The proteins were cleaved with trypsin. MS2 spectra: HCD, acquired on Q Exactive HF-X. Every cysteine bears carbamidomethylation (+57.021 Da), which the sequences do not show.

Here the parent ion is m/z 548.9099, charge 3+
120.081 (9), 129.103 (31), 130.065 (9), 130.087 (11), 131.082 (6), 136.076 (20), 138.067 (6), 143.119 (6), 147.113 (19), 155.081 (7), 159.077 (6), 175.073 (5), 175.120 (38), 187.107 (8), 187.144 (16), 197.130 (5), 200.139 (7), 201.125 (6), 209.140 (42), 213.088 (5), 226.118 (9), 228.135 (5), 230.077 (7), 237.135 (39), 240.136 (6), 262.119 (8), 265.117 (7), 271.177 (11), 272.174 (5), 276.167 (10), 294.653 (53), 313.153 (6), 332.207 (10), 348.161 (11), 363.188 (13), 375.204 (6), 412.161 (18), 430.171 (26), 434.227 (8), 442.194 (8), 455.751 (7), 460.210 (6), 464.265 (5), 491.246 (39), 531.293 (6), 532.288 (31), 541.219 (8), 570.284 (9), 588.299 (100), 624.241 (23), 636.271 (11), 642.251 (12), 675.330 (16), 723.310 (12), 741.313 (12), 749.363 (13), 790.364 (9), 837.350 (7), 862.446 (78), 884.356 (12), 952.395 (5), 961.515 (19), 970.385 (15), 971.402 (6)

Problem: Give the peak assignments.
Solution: 147.113: y1 +K, 363.188: y3 +SE, 434.227: y4 +A, 491.246: y5 +G, 588.299: y6 +P, 294.653: y6++, 675.330: y7 +S, 790.364: y8 +D, 430.171: b3 +EYH, 642.251: b5 +PD, 741.313: b6 +V, 970.385: b8 +ND, 129.103: y1-H2O, 130.087: y1-NH3, 570.284: y6-H2O, 412.161: b3-H2O, 624.241: b5-H2O, 723.310: b6-H2O, 837.350: b7-H2O, 265.117: a2, 131.082: internal AS-CO, 155.081: internal PG, 159.077: internal AS, 213.088: internal PD, 226.118: internal PGA, 230.077: internal ND, 313.153: internal SPGA, 442.194: internal PGASE, 136.076: immonium Y

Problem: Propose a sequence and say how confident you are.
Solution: EYHPDVNDSPGASEK (confidence 0.99)

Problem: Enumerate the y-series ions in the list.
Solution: y1, y3, y4, y5, y6, y7 and y8.